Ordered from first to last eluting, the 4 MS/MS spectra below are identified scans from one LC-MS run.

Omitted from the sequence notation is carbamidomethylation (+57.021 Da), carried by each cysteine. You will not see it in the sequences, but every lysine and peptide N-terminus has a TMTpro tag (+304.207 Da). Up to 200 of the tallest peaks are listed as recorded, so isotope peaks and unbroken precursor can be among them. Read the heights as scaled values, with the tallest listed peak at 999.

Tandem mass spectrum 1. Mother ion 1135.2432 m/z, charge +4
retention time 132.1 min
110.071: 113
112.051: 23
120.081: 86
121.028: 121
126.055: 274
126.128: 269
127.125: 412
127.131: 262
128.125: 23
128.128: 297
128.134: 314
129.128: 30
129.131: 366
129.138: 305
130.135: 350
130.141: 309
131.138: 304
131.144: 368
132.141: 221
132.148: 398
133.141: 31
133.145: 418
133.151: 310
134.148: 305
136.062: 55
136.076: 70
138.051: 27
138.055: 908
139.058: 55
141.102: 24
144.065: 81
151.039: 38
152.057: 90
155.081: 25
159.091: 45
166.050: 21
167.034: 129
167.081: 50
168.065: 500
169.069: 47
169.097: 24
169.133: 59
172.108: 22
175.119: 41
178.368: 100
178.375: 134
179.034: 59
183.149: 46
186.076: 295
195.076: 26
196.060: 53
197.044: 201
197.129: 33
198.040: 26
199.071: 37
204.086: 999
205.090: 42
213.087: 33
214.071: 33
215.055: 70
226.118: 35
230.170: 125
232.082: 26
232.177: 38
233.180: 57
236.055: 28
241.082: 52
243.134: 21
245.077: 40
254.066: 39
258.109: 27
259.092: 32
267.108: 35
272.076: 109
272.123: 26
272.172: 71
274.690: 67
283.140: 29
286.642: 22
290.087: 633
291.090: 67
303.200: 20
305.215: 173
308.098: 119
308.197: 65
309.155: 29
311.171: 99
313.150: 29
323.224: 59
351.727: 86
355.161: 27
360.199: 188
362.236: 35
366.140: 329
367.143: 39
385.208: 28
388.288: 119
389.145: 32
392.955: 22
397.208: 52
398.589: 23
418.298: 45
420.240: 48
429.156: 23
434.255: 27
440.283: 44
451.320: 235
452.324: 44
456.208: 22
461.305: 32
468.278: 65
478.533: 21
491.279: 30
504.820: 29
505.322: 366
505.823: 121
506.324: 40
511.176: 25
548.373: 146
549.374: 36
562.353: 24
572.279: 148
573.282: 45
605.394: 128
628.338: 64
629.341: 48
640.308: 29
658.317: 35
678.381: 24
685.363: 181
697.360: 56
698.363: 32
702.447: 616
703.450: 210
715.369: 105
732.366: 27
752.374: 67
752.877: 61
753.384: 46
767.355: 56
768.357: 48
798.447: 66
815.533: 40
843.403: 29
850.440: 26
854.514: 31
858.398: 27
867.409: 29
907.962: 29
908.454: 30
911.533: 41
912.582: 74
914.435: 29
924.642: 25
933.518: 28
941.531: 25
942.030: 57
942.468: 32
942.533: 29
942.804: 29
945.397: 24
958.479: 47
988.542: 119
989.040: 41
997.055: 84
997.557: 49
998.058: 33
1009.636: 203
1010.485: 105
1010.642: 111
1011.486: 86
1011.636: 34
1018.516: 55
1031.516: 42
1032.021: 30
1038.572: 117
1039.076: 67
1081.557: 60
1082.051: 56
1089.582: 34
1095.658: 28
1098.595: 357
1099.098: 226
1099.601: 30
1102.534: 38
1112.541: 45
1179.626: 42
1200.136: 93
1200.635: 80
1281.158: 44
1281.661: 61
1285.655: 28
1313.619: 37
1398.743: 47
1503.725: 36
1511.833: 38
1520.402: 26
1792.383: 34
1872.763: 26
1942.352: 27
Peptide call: YTGN[Glycan:HexNAc4Hex5NeuGc3]ASALLILPDQGR isolated at M+1
Chance of being right: 90%
Backbone bonds with an ion: 7 of 15
Protein match: Serine protease inhibitor A3K (Serpina3k, P07759)
Precursor neutral mass: 4536.944 Da (M+1 peak)
Stretches of unproven order: T2-L8, P12-D13, Q14-G15
Fragment assignments: 204.086 ox HexNAc | 138.055 ox HexNAc fragment | 290.087 ox NeuGc-H2O | 168.065 ox HexNAc-2H2O | 133.145 reporter ion | 127.125 reporter ion | 132.148 reporter ion | 131.144 reporter ion | 129.131 reporter ion | 1098.595 Y1 2+ | 130.135 reporter ion | 366.140 ox HexHexNAc | 128.134 reporter ion | 133.151 reporter ion | 130.141 reporter ion | 129.138 reporter ion | 134.148 reporter ion | 131.138 reporter ion | 128.128 reporter ion | 186.076 ox HexNAc-H2O | 126.128 reporter ion | 127.131 reporter ion | 1099.098 Y1 2+ M+1 | 132.141 reporter ion | 360.199 y3 | 685.363 y6 | 305.215 cleaved tag | 572.279 y5 | 308.098 ox NeuGc | 1200.136 Y2 2+ | 997.055 Y0 2+ | 144.065 ox HexNAc fragment | 1200.635 Y2 2+ M+1 | 136.076 imm. Y | 291.090 ox NeuGc-H2O M+1 | 798.447 y7 | 468.278 b1 | 1281.661 Y3 2+ M+1 | 139.058 ox HexNAc fragment M+1 | 997.557 Y0 2+ M+1 | 169.069 ox HexNAc-2H2O M+1 | 573.282 y5 M+1 | 440.283 a1 | 1281.158 Y3 2+ | 205.090 ox HexNAc M+1 | 911.533 y8 | 175.119 y1 | 367.143 ox HexHexNAc M+1 | 213.087 internal PD | 998.058 Y0 2+ M+2 | 133.141 reporter ion | 129.128 reporter ion | 1099.601 Y1 2+ M+2 | 128.125 reporter ion

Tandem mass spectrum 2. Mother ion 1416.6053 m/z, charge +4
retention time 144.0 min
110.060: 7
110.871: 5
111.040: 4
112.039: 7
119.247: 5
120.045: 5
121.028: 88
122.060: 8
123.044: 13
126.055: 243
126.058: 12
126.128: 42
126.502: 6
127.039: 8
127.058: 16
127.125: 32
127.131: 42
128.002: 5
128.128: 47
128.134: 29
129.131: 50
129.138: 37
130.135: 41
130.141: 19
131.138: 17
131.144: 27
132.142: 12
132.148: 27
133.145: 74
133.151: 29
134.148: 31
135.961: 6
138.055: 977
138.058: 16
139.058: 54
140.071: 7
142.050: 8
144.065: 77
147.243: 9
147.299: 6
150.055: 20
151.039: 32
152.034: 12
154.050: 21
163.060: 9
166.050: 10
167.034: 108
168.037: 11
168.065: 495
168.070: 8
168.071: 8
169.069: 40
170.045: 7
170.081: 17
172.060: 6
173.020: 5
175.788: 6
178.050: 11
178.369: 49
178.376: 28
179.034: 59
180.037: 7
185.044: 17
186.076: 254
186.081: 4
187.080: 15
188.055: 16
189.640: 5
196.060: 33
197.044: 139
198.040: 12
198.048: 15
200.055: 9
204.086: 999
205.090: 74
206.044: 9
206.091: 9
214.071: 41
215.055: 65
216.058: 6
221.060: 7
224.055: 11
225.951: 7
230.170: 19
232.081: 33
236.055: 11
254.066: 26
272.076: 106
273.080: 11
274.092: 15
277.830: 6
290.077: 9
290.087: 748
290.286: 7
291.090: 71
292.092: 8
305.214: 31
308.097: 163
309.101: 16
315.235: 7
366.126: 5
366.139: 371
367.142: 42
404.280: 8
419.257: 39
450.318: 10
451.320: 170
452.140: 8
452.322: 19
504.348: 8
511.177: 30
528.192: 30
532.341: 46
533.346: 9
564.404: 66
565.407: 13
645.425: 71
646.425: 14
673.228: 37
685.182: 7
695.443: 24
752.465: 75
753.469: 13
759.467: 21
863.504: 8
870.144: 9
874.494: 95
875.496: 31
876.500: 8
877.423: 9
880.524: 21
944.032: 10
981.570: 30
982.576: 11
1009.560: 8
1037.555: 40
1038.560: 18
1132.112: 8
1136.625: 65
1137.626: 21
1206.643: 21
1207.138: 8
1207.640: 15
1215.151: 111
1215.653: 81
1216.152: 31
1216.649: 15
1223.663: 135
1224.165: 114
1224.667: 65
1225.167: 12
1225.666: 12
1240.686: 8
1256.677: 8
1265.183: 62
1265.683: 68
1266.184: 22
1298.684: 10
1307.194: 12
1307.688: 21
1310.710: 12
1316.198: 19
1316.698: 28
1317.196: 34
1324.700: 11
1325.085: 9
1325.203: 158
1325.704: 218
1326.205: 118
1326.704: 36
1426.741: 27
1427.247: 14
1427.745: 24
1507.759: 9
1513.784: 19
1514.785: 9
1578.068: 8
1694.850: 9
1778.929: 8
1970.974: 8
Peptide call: NLINDYVSN[Glycan:HexNAc5Hex6NeuGc4]QTQGMIK isolated at M+1
Chance of being right: 90%
Backbone bonds with an ion: 14 of 15
Protein match: Serine protease inhibitor A3K (Serpina3k, P07759)
Precursor neutral mass: 5662.392 Da (M+1 peak)
Stretches of unproven order: N9-Q10
Fragment assignments: 204.086 ox HexNAc | 138.055 ox HexNAc fragment | 290.087 ox NeuGc-H2O | 168.065 ox HexNAc-2H2O | 366.139 ox HexHexNAc | 186.076 ox HexNAc-H2O | 1325.704 Y1 2+ M+1 | 451.320 y1 | 308.097 ox NeuGc | 1325.203 Y1 2+ | 1223.663 b8 | 1326.205 Y1 2+ M+2 | 874.494 b5 | 144.065 ox HexNAc fragment | 752.465 y4 | 133.145 reporter ion | 205.090 ox HexNAc M+1 | 645.425 b3 | 291.090 ox NeuGc-H2O M+1 | 564.404 y2 | 1224.667 b8 M+1 | 1136.625 b7 | 139.058 ox HexNAc fragment M+1 | 129.131 reporter ion | 128.128 reporter ion | 532.341 b2 | 127.131 reporter ion | 126.128 reporter ion | 367.142 ox HexHexNAc M+1 | 130.135 reporter ion | 169.069 ox HexNAc-2H2O M+1 | 1037.555 b6 | 419.257 b1 | 129.138 reporter ion | 1326.704 Y1 2+ M+3 | 127.125 reporter ion | 875.496 b5 M+1 | 134.148 reporter ion | 305.214 cleaved tag | 981.570 y6 | 528.192 ox Hex2HexNAc | 128.134 reporter ion | 133.151 reporter ion | 1426.741 Y2 2+ | 131.144 reporter ion | 132.148 reporter ion | 1427.745 Y2 2+ M+2 | 695.443 y3 | 880.524 y5 | 1137.626 b7 M+1 | 759.467 b4 | 130.141 reporter ion | 452.322 y1 M+1 | 1038.560 b6 M+1 | 131.138 reporter ion | 309.101 ox NeuGc M+1 | 187.080 ox HexNAc-H2O M+1 | 1427.247 Y2 2+ M+1 | 646.425 b3 M+1 | 565.407 y2 M+1 | 753.469 y4 M+1 | 132.142 reporter ion | 1310.710 y9 | 1225.666 b8 M+2 | 982.576 y6 M+1 | 533.346 b2 M+1 | 206.091 ox HexNAc M+2 | 876.500 b5 M+2 | 1009.560 a6 | 292.092 ox NeuGc-H2O M+2

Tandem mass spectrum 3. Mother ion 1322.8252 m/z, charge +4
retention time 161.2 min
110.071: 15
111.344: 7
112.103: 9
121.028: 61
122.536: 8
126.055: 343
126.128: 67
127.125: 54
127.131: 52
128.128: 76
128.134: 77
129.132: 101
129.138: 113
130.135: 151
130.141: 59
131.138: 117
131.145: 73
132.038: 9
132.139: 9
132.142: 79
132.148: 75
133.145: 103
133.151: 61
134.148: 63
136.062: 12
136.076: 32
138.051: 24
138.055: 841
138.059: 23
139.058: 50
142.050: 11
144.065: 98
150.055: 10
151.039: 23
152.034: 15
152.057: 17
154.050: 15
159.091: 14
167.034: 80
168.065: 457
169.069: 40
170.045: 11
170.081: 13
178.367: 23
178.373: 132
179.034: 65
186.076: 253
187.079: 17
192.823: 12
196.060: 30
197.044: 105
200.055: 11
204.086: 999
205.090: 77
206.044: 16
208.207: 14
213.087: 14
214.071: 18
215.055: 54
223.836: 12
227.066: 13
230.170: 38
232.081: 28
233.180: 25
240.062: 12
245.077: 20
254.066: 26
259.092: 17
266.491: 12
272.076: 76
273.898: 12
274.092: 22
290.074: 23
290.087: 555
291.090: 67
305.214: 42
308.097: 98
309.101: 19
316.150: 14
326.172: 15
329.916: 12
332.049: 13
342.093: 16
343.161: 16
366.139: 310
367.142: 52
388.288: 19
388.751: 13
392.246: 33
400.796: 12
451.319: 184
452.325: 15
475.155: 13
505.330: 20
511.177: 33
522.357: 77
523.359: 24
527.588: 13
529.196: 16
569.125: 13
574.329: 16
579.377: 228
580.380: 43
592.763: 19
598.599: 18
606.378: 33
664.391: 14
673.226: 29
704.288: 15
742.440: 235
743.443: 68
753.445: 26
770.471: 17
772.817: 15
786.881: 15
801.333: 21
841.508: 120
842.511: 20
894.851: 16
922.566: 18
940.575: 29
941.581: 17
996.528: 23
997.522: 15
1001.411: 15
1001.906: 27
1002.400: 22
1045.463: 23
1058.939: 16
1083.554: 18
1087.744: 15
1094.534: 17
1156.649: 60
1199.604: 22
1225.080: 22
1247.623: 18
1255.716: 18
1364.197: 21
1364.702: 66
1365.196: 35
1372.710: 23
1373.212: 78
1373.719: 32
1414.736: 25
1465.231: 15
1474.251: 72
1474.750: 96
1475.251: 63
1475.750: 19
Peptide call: SLTFN[Glycan:HexNAc4Hex5NeuGc3]ESYQDVSEVVYGAK
Chance of being right: 90%
Backbone bonds with an ion: 14 of 18
Protein match: Antithrombin-III (Serpinc1, P32261)
Precursor neutral mass: 5287.272 Da
Stretches of unproven order: N5-E6, Y8-D10, S12-E13
Fragment assignments: 204.086 ox HexNAc | 138.055 ox HexNAc fragment | 290.087 ox NeuGc-H2O | 168.065 ox HexNAc-2H2O | 366.139 ox HexHexNAc | 186.076 ox HexNAc-H2O | 742.440 y4 | 579.377 y3 | 451.319 y1 | 130.135 reporter ion | 841.508 y5 | 131.138 reporter ion | 129.138 reporter ion | 133.145 reporter ion | 129.132 reporter ion | 144.065 ox HexNAc fragment | 308.097 ox NeuGc | 1474.750 Y1 2+ M+1 | 132.142 reporter ion | 128.134 reporter ion | 205.090 ox HexNAc M+1 | 522.357 y2 | 128.128 reporter ion | 132.148 reporter ion | 131.145 reporter ion | 1474.251 Y1 2+ | 743.443 y4 M+1 | 126.128 reporter ion | 291.090 ox NeuGc-H2O M+1 | 1475.251 Y1 2+ M+2 | 134.148 reporter ion | 133.151 reporter ion | 1156.649 y8 | 130.141 reporter ion | 127.125 reporter ion | 127.131 reporter ion | 367.142 ox HexHexNAc M+1 | 139.058 ox HexNAc fragment M+1 | 580.380 y3 M+1 | 305.214 cleaved tag | 169.069 ox HexNAc-2H2O M+1 | 392.246 b1 | 606.378 b3 | 136.076 imm. Y | 940.575 y6 | 753.445 b4 | 523.359 y2 M+1 | 996.528 b6 | 1372.710 Y0 2+ | 505.330 b2 | 842.511 y5 M+1 | 1475.750 Y1 2+ M+3 | 309.101 ox NeuGc M+1 | 1083.554 b7 | 1255.716 y9 | 941.581 y6 M+1 | 187.079 ox HexNAc-H2O M+1 | 343.161 internal QDV | 452.325 y1 M+1 | 316.150 internal VSE | 132.139 reporter ion

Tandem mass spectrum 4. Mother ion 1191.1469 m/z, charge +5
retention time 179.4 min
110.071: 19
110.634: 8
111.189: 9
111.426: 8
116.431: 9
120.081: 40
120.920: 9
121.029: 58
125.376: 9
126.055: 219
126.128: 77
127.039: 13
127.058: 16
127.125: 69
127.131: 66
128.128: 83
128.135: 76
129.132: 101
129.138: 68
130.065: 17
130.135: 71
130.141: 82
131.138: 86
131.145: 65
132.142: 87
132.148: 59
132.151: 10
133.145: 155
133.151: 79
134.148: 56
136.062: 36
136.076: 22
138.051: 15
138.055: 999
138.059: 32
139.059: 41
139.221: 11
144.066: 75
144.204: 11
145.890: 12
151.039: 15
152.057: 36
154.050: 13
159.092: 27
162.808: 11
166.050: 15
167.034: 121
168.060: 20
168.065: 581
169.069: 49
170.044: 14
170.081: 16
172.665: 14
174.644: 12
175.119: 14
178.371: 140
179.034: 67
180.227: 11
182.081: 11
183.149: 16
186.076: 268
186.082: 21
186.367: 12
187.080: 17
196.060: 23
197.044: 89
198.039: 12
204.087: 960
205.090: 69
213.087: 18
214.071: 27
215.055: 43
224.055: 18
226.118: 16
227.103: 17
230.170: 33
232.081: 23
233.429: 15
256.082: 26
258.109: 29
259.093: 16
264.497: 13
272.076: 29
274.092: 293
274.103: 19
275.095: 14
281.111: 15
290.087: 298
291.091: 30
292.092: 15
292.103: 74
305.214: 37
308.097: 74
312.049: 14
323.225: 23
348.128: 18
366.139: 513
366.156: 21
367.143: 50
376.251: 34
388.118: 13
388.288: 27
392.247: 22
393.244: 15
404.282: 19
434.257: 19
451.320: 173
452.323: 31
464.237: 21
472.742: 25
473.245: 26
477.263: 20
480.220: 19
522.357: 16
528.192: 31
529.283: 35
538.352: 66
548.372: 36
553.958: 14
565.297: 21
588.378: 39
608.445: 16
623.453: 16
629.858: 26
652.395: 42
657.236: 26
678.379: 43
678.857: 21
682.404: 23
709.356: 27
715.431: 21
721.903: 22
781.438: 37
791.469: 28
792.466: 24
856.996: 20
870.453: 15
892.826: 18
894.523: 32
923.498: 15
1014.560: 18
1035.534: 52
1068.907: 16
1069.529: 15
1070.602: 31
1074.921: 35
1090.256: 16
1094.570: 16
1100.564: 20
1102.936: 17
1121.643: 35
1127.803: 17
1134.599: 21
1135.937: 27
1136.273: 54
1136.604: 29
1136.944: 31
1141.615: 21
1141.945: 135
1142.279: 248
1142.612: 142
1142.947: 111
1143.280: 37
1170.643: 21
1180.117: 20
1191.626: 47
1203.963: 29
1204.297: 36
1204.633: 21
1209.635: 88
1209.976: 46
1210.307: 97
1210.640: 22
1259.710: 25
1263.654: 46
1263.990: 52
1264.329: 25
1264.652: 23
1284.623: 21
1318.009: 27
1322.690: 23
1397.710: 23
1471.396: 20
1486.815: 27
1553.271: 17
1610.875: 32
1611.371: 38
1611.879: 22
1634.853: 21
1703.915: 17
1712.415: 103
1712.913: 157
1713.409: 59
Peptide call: AFEN[Glycan:HexNAc5Hex5NeuAc1NeuGc2]VTDLQWLILDHNLLENSK
Chance of being right: 90%
Backbone bonds with an ion: 12 of 21
Protein match: Lumican (Lum, P51885)
Precursor neutral mass: 5950.698 Da
Stretches of unproven order: F2-D7, L8-Q9, L13-D14, N16-L17
Fragment assignments: 138.055 ox HexNAc fragment | 204.087 ox HexNAc | 168.065 ox HexNAc-2H2O | 366.139 ox HexHexNAc | 290.087 ox NeuGc-H2O | 274.092 ox NeuAc-H2O | 186.076 ox HexNAc-H2O | 1142.279 Y1 3+ M+1 | 451.320 y1 | 1712.913 Y1 2+ M+1 | 133.145 reporter ion | 1142.612 Y1 3+ M+2 | 1141.945 Y1 3+ | 1142.947 Y1 3+ M+3 | 1712.415 Y1 2+ | 129.132 reporter ion | 1210.307 Y2 3+ M+2 | 1209.635 Y2 3+ | 132.142 reporter ion | 131.138 reporter ion | 128.128 reporter ion | 130.141 reporter ion | 133.151 reporter ion | 126.128 reporter ion | 128.135 reporter ion | 144.066 ox HexNAc fragment | 308.097 ox NeuGc | 292.103 ox NeuAc | 130.135 reporter ion | 205.090 ox HexNAc M+1 | 127.125 reporter ion | 129.138 reporter ion | 127.131 reporter ion | 538.352 y2 | 131.145 reporter ion | 1713.409 Y1 2+ M+2 | 132.148 reporter ion | 134.148 reporter ion | 1263.990 Y3 3+ M+1 | 367.143 ox HexHexNAc M+1 | 169.069 ox HexNAc-2H2O M+1 | 1209.976 Y2 3+ M+1 | 1263.654 Y3 3+ | 652.395 y3 | 139.059 ox HexNAc fragment M+1 | 120.081 imm. F | 1611.371 Y0 2+ M+1 | 305.214 cleaved tag | 781.438 y4 | 1121.643 y7 | 376.251 b1 | 1610.875 Y0 2+ | 894.523 y5 | 1070.602 y15 2+ | 528.192 ox Hex2HexNAc | 452.323 y1 M+1 | 291.091 ox NeuGc-H2O M+1 | 159.092 imm. W | 1486.815 y10 | 657.236 ox HexHexNAcNeuAc | 629.858 y8 2+ | 1264.329 Y3 3+ M+2 | 1264.652 Y3 3+ M+3 | 1322.690 b9 | 1210.640 Y2 3+ M+3 | 1611.879 Y0 2+ M+2 | 678.857 y9-NH3 2+ | 856.996 y12 2+ | 480.220 internal LDHN | 110.071 imm. H | 187.080 ox HexNAc-H2O M+1 | 275.095 ox NeuAc-H2O M+1 | 132.151 reporter ion

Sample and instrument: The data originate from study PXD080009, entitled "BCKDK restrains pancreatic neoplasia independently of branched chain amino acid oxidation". Derived from Mus musculus. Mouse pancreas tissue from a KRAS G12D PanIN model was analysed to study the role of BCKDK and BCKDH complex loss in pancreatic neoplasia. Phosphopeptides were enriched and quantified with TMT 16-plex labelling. The proteins were cleaved with trypsin. Spectra were recorded on Orbitrap Fusion Lumos using HCD fragmentation.